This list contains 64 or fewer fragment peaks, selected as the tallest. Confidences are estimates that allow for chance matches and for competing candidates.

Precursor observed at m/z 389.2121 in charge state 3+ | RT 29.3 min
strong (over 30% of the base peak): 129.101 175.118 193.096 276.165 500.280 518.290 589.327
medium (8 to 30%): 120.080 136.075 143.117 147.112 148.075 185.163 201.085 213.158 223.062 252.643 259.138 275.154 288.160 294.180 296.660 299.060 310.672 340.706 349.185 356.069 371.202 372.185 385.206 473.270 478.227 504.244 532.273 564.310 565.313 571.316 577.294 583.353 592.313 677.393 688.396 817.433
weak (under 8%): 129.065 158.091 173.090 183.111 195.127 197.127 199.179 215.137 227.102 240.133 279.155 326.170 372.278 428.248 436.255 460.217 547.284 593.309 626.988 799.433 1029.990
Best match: (cam)-YKEVAELTR 0.90
Modifications: carbamidomethylation on the N-terminus; Calculated monoisotopic mass: 1164.6139 Da; Share of listed intensity explained: 56%; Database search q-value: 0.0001; Taxon: Homo sapiens; Observed mass: 1164.614 Da; Order not shown by the fragments: none
Peak annotations:
* 136.075 = imm Y
* 158.091 = y1-NH3
* 173.090 = internal AE-CO
* 175.118 = y1
* 193.096 = a1
* 195.127 = y3++
* 197.127 = internal LT-H2O
* 201.085 = internal AE
* 215.137 = internal LT
* 259.138 = y2-NH3
* 276.165 = y2
* 349.185 = b2
* 428.248 = internal KEVA
* 460.217 = b3-H2O
* 473.270 = y8++
* 478.227 = b3
* 500.280 = y4-H2O
* 518.290 = y4
* 571.316 = y5-H2O
* 577.294 = b4
* 589.327 = y5
* 688.396 = y6
* 799.433 = y7-H2O
* 817.433 = y7

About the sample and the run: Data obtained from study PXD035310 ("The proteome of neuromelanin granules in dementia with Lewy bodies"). The analysed material came from Homo sapiens. Enzymatic digestion was performed using trypsin. Mass spectrometer Orbitrap Fusion Lumos, fragmentation HCD.